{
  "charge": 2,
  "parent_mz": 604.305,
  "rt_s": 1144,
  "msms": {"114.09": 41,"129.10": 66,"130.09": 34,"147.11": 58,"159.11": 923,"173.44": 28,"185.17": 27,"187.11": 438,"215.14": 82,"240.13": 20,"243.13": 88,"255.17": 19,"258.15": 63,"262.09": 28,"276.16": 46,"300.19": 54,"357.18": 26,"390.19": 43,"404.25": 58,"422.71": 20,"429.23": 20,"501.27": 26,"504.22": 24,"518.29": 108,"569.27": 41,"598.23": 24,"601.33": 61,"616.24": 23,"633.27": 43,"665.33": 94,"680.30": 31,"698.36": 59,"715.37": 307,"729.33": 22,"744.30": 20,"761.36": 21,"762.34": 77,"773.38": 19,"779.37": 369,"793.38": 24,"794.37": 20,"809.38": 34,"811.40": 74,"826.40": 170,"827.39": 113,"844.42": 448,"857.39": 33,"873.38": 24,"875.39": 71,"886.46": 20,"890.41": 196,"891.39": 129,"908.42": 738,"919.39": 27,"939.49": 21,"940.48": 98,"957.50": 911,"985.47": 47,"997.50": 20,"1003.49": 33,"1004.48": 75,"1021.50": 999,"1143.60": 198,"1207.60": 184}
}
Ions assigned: 147.11 (y1 +K), 276.16 (y2 +E), 404.25 (y3 +K), 518.29 (y4 +N), 665.33 (y5 +M[+15.9949]), 779.37 (y6 +N), 390.19 (y6²⁺), 908.42 (y7 +E), 1021.50 (y8 +I), 187.11 (b2 +SV), 300.19 (b3 +I), 429.23 (b4 +E), 129.10 (y1-H2O), 130.09 (y1-NH3), 258.15 (y2-H2O), 501.27 (y4-NH3), 601.33 (y5-CH4SO), 715.37 (y6-CH4SO), 761.36 (y6-H2O), 762.34 (y6-NH3), 844.42 (y7-CH4SO), 890.41 (y7-H2O), 891.39 (y7-NH3), 957.50 (y8-CH4SO), 1003.49 (y8-H2O), 1004.48 (y8-NH3), 997.50 (b9-CH4SO), 159.11 (a2), 1207.60 (p), 215.14 (int(IE-CO)), 243.13 (int(IE)), 262.09 (int(NM[+15.9949])), 357.18 (int(IEN))
Top candidate: SVIENM[+15.9949]NKEK
Estimated confidence: very high
PTMs: oxidation on M6; Intensity explained: 83%; Protein: Ankycorbin (RAI14, Q9P0K7)

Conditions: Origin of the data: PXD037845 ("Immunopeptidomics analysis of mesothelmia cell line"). In terms of species, the sample is from Homo sapiens. The peptides were measured without protease digestion. Instrument | Orbitrap Fusion.